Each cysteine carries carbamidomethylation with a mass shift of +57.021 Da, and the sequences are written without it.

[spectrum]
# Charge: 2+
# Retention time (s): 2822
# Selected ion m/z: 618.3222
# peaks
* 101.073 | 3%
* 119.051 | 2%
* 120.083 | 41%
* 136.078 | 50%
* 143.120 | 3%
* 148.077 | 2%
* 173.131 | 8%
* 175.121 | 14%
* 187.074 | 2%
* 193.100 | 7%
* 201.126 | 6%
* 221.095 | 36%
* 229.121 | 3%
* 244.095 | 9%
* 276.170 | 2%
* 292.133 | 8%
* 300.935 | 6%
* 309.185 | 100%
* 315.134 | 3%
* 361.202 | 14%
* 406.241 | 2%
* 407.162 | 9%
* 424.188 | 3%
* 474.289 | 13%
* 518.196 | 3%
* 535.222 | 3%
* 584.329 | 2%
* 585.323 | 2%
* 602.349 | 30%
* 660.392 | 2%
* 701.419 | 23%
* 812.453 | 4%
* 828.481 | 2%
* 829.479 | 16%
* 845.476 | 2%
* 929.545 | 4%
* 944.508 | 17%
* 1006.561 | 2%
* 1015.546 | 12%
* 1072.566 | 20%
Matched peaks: 175.121 = y1 | 361.202 = y2 | 474.289 = y3 | 602.349 = y4 | 701.419 = y5 | 829.479 = y6 | 944.508 = y7 | 1015.546 = y8 | 1072.566 = y9 | 221.095 = b2 | 292.133 = b3 | 407.162 = b4 | 535.222 = b5 | 585.323 = y4-NH3 | 812.453 = y6-NH3 | 518.196 = b5-NH3 | 193.100 = a2 | 187.074 = int AD | 244.095 = int DQ | 315.134 = int ADQ | 101.073 = imm(Q) | 136.078 = imm(Y)
Plausible peptides:
- YGADQVQLWR | 99%
Modified residues: none; Molecular formula: C56H82N16O16; Precursor mass error: +16.5 ppm; Bonds covered: 9 of 9; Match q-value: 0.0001

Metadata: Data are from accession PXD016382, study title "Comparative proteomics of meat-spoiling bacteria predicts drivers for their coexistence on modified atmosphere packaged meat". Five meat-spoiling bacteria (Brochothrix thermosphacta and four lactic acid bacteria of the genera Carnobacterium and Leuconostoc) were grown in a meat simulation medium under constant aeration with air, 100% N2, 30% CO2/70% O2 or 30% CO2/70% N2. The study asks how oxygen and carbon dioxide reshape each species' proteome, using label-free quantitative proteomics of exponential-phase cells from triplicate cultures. Recorded for this sample: material: bacterial cells; medium: meat simulation medium; time: exponential growth phase. For digestion, trypsin was used. Recorded with HCD fragmentation (instrument: Q Exactive HF-X).